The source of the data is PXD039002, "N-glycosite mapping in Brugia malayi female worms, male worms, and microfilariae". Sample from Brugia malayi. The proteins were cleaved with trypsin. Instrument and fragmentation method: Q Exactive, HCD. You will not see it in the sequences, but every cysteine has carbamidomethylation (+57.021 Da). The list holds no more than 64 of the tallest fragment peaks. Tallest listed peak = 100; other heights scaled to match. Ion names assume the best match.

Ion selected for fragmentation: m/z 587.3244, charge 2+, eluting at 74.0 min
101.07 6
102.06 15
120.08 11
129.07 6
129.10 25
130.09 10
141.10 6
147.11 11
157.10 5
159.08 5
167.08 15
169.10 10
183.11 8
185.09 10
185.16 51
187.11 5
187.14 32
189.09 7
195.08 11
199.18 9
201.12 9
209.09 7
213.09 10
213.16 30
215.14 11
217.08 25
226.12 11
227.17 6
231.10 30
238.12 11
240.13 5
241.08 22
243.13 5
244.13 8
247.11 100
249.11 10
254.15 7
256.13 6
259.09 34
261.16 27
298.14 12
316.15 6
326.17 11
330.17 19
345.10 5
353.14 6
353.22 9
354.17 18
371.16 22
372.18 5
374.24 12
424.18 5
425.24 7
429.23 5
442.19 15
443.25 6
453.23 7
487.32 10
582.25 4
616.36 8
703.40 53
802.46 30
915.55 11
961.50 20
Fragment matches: 147.11 (y_1 +K), 261.16 (y_2 +N), 374.24 (y_3 +L), 487.32 (y_4 +L), 616.36 (y_5 +E), 703.40 (y_6 +S), 802.46 (y_7 +V), 915.55 (y_8 +I), 259.09 (b_2 +EE), 372.18 (b_3 +I), 129.10 (y_1-H2O), 130.09 (y_1-NH3), 244.13 (y_2-NH3), 241.08 (b_2-H2O), 354.17 (b_3-H2O), 453.23 (b_4-H2O), 102.06 (a_1), 231.10 (a_2), 298.14 (int VSE-H2O), 316.15 (int VSE), 330.17 (int SEL), 429.23 (int EIVS), 443.25 (int SELL)
Assignment: EEIVSELLNK
Match confidence: 99%
Modifications: none; Formula: C51H88N12O19; Bonds covered: 8 of 9; From protein: BMA-UGGT-1 (Bma-uggt-1, A0A0K0JDM9); Measured neutral mass: 1172.634 Da